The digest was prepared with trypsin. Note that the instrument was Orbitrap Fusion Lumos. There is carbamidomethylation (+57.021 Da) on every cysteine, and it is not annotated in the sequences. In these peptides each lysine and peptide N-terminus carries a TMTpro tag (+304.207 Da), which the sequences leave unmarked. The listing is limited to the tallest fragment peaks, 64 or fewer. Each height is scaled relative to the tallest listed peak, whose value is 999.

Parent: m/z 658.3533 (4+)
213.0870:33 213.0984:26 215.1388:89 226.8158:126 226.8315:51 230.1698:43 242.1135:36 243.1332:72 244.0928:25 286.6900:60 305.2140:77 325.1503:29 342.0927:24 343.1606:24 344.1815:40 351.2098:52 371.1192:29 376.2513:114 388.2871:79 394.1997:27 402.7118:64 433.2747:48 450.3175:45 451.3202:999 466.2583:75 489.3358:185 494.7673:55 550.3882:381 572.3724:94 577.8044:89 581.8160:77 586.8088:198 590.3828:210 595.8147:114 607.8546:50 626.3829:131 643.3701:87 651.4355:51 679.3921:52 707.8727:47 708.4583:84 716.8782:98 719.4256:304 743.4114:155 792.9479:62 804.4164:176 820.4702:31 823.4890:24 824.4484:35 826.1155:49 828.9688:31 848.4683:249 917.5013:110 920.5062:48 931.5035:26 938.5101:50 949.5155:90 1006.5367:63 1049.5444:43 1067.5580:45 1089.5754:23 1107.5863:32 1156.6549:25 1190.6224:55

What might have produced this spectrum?
ALTEETGTTIEIEDDGTVK (confidence 0.99)

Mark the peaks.
y(1)+ 451.3202
y(2)+ 550.3882
y(3)+ 651.4355
y(4)+ 708.4583
y(5)+ 823.4890
y(6)+ 938.5101
y(7)+ 1067.5580
b(1)+ 376.2513
b(2)+ 489.3358
b(3)+ 590.3828
b(4)+ 719.4256
b(5)+ 848.4683
b(6)+ 949.5155
b(7)+ 1006.5367
b(8)+ 1107.5863
y(6)-H2O+ 920.5062
y(7)-H2O+ 1049.5444
y(8)-H2O++ 581.8160
y(12)-NH3++ 804.4164
b(3)-H2O+ 572.3724
b(6)-H2O+ 931.5035
b(8)-H2O+ 1089.5754
b(9)-H2O+ 1190.6224
a(5)+ 820.4702
int LT 215.1388
int IE 243.1332
int LTE 344.1815
intact tag 305.2140

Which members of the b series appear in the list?
b1, b2, b3, b4, b5, b6, b7 and b8.